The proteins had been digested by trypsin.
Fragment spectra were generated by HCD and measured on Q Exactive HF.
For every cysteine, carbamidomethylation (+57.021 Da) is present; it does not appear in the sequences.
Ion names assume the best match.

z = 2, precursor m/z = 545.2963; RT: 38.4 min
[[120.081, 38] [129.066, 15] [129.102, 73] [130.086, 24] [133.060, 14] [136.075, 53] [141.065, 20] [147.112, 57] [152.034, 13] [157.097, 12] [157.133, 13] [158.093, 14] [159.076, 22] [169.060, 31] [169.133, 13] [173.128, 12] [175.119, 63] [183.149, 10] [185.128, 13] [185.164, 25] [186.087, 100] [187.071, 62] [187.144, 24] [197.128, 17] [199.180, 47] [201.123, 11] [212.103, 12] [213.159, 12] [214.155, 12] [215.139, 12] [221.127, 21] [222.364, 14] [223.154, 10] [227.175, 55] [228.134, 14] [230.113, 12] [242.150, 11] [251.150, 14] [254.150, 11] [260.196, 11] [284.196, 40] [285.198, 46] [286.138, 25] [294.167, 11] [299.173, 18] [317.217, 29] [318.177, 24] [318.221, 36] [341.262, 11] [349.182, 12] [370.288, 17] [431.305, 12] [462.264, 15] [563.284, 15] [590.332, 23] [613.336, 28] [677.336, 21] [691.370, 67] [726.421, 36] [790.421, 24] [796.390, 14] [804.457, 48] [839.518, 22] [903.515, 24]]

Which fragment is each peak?
158.093,y1-NH3
159.076,a2
169.060,b2-H2O
175.119,y1
187.071,b2
286.138,b3
349.182,y3
462.264,y4
691.370,y6
804.457,y7
903.515,y8

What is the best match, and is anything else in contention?
GEVLTQLSSR
Assignment confidence: 99%
Not ruled out: -

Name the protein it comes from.
Cullin-1 (Cul1, Q9WTX6), residues 732 to 741.